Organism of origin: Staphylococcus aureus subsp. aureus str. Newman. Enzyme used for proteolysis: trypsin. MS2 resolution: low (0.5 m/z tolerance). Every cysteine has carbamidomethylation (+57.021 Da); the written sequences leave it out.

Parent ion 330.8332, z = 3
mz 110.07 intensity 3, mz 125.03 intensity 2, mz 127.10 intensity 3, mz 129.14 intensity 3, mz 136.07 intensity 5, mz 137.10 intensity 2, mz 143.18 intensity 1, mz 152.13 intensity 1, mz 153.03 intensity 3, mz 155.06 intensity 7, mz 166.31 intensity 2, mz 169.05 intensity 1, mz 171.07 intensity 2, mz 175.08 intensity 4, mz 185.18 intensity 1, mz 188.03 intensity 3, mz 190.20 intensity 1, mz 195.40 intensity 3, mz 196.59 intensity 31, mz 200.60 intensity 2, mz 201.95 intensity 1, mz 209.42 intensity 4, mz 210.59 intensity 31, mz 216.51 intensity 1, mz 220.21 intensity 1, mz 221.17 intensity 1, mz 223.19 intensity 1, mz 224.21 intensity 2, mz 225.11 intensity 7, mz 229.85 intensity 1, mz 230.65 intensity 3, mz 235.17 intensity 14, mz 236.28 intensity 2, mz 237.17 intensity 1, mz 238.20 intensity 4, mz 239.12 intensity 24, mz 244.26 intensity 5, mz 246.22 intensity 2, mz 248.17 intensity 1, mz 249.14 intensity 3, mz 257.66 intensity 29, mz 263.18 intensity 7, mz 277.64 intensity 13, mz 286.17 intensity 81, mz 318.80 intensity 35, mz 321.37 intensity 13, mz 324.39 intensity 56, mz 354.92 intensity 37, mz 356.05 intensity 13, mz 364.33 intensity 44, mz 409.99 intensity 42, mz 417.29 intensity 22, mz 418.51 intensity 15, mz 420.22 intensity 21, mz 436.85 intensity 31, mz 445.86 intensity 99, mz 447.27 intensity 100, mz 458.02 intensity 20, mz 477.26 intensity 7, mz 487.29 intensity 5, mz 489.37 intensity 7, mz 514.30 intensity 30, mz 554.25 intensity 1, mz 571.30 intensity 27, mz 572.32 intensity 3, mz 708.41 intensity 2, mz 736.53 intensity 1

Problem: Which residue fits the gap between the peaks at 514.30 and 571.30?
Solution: That is a gap of 57.00, so it matches glycine (G) (residue mass 57.02).

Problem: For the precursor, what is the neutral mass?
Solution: Take the m/z, subtract 1.00728, multiply what remains by 3, and you get 989.478 Da.

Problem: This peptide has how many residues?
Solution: 9 amino acid residues.

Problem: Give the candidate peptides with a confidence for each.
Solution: PGQHGPNQR
Assignment confidence: near certain

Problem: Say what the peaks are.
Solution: y8 2+ 447.27, y5 2+ 286.17, y6 2+ 354.92, b4 2+ 210.59, y4 514.30, y4 2+ 257.66, y5 571.30, b5 2+ 239.12, y3 417.29, b4 420.22, y5-NH3 2+ or y5-H2O 2+ 277.64, b5 477.26, b2 155.06, y1 175.08, a2 127.10, y5 iso1 572.32, H immonium 110.07, y6 708.41

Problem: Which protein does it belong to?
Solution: Small ribosomal subunit protein uS4 (rpsD, A6QHQ3), residues 33 to 41.